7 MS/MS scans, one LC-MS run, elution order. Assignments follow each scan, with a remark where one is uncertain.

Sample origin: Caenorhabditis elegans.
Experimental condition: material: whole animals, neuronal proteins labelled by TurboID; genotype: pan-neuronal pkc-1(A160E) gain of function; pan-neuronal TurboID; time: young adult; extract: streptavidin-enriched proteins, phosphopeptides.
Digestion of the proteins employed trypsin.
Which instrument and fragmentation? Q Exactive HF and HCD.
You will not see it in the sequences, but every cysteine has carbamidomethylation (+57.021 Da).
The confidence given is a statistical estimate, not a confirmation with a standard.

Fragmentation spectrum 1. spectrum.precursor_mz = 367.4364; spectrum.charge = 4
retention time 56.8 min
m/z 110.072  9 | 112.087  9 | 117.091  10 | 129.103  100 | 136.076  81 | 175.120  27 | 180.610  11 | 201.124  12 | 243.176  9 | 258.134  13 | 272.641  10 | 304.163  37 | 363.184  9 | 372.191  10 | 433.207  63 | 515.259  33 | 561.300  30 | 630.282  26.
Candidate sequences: unassigned

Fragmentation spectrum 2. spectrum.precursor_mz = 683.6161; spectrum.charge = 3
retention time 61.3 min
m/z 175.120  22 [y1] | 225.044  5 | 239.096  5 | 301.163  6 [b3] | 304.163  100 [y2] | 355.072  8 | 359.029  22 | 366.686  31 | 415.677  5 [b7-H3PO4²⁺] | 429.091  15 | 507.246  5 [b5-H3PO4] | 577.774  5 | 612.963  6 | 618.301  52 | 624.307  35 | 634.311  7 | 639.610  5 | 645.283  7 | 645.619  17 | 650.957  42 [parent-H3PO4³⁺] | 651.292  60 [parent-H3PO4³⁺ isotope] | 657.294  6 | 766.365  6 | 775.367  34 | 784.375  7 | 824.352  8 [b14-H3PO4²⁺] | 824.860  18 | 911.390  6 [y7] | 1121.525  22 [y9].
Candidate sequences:
1) GSRHS(ph)RS(ph)PINQYSDER | 75%
2) GS(ph)RHSRS(ph)PINQYSDER | 15%
Same sequence; the site is what is uncertain.

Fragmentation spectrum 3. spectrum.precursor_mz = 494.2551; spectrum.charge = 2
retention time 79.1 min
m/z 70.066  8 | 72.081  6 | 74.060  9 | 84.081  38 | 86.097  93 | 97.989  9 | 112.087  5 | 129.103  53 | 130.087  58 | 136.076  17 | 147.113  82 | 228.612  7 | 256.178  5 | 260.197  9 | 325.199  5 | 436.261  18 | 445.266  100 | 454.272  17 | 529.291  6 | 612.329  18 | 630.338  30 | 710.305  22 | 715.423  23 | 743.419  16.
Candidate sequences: unknown

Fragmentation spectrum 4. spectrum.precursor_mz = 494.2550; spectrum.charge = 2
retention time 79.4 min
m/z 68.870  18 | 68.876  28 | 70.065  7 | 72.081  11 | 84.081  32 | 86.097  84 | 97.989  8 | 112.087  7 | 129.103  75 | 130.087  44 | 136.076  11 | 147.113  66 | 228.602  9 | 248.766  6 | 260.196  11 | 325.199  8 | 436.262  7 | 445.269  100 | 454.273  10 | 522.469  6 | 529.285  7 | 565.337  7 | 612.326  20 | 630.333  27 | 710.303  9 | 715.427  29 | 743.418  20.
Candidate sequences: no confident match

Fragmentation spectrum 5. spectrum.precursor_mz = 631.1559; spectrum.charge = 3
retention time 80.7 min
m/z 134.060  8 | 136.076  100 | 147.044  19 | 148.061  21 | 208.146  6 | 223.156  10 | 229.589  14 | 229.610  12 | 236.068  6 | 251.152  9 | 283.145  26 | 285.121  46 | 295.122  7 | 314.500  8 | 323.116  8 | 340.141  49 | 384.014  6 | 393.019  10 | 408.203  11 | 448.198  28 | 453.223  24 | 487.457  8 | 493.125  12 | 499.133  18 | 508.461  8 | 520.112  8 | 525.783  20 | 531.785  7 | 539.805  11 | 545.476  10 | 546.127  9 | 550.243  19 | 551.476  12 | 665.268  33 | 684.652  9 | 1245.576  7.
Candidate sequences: unidentified

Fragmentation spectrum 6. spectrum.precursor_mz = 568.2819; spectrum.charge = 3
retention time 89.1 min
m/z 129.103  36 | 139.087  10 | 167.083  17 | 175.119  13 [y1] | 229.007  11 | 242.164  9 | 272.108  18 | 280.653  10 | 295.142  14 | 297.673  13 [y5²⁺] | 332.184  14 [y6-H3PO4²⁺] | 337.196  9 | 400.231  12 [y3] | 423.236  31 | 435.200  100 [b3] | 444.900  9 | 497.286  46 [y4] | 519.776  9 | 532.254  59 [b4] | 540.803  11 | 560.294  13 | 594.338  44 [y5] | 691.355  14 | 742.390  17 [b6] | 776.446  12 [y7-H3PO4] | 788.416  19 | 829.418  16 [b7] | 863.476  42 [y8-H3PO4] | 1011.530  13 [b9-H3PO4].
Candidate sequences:
1) RYDPPISIS(ph)PPPQR | 99%

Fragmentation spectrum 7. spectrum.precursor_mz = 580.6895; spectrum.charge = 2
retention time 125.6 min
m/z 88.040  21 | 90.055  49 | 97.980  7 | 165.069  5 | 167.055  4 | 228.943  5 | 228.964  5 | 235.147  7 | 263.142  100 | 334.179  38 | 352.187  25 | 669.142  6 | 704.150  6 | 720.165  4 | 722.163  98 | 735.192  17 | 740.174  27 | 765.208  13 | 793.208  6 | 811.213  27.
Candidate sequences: unknown